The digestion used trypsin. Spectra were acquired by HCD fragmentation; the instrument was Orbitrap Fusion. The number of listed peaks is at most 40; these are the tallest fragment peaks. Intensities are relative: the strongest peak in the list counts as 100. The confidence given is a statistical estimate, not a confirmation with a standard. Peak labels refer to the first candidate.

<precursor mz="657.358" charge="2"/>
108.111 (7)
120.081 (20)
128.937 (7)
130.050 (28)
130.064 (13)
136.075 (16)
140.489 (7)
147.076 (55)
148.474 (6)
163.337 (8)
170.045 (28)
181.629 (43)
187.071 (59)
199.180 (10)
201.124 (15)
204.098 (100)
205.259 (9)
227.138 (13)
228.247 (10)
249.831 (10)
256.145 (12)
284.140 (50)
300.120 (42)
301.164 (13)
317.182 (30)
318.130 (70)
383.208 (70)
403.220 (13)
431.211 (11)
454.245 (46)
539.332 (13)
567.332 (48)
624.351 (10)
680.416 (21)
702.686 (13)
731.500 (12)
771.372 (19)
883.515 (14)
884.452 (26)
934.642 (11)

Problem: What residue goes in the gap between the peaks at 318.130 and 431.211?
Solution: The distance between the peaks is 113.081, which fits the residue mass of leucine or isoleucine (L/I), 113.084.

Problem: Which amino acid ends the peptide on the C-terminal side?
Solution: Glutamine, written Q.

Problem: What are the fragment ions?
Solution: 130.050 (y1-NH3), 147.076 (y1), 187.071 (y2-NH3), 204.098 (y2), 256.145 (PW-CO internal), 284.140 (PW internal), 300.120 (b3-H2O), 317.182 (y3), 318.130 (b3), 383.208 (PWV internal), 403.220 (a4), 431.211 (b4), 454.245 (PWVA internal), 567.332 (PWVAL internal), 680.416 (PWVALI internal), 884.452 (b8)

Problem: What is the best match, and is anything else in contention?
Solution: TTDIPWVALIGQ
Est. probability: 0.99
Close rivals: -

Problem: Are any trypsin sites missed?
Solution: Zero missed sites.